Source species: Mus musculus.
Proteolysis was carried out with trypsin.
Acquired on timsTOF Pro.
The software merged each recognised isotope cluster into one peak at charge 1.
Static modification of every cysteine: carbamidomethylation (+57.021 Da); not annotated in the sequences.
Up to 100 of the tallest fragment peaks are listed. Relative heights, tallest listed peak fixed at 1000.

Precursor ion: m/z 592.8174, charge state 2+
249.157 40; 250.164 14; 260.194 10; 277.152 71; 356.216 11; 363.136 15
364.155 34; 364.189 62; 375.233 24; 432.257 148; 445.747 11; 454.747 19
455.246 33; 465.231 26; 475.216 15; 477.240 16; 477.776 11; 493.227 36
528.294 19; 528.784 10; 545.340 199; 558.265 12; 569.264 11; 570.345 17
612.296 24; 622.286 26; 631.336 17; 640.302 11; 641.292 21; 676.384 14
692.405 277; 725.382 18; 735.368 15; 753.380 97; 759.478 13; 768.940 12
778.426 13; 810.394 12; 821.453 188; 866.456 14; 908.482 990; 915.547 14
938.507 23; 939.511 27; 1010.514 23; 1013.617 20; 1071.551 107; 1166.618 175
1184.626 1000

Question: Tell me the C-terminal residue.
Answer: It is arginine (R).

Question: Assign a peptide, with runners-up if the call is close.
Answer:
1. LYSEFLGK(+72.02)R - good

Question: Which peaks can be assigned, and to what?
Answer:
- 375.233: y2
- 432.257: y3
- 545.340: y4
- 692.405: y5
- 821.453: y6
- 908.482: y7
- 454.747: y7^2
- 1071.551: y8
- 277.152: b2
- 364.189: b3
- 493.227: b4
- 640.302: b5
- 753.380: b6
- 810.394: b7
- 1010.514: b8
- 445.747: y7-H2O^2
- 475.216: b4-H2O
- 622.286: b5-H2O
- 735.368: b6-H2O
- 249.157: a2
- 465.231: a4
- 725.382: a6
- 1184.626: parent

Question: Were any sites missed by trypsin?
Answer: Zero.